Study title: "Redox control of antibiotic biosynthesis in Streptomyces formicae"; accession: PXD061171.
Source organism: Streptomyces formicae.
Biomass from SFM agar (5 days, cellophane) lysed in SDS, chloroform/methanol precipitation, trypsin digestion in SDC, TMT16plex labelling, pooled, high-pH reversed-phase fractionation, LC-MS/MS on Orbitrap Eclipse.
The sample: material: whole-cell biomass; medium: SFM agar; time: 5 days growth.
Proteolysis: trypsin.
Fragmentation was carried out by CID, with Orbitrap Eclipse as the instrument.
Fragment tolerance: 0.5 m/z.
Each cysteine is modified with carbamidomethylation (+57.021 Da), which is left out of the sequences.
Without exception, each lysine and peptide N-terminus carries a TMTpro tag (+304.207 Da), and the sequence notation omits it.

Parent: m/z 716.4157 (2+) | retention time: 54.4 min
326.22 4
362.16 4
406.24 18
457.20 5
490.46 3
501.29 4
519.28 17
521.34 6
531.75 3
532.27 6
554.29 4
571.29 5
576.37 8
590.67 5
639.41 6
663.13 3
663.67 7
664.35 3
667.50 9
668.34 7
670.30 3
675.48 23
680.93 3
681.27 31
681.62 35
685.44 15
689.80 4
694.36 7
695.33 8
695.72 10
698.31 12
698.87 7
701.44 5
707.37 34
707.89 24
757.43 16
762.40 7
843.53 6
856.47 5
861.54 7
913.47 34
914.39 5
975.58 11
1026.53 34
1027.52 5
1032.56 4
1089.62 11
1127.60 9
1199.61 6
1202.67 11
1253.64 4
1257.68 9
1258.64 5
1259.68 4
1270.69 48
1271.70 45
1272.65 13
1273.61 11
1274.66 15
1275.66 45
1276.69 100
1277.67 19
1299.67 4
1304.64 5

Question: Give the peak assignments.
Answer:
mz,ion
457.20,y5
571.29,y6 +N
670.30,y7 +V
757.43,y8 +S
856.47,y9 +V
913.47,y10 +G
1026.53,y11 +I
406.24,b1 +T
519.28,b2 +I
576.37,b3 +G
675.48,b4 +V
762.40,b5 +S
861.54,b6 +V
975.58,b7 +N
1032.56,b8 +G
1089.62,b9 +G
1257.68,b11 +PA
326.22,y3-17
554.29,y6-17
501.29,b2-18
843.53,b6-18
707.37,prec-18^2
914.39,y10 M+1
1027.52,y11 M+1
1258.64,b11 M+1

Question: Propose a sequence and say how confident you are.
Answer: TIGVSVNGGPAR
Probability correct: 99%

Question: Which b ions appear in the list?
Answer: b1, b2, b3, b4, b5, b6, b7, b8, b9 and b11.

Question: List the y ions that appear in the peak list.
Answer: y5, y6, y7, y8, y9, y10 and y11.

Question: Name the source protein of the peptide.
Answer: Putative large multi-functional protein (KY5_0679, A0A291Q2I4), residues 733 to 744.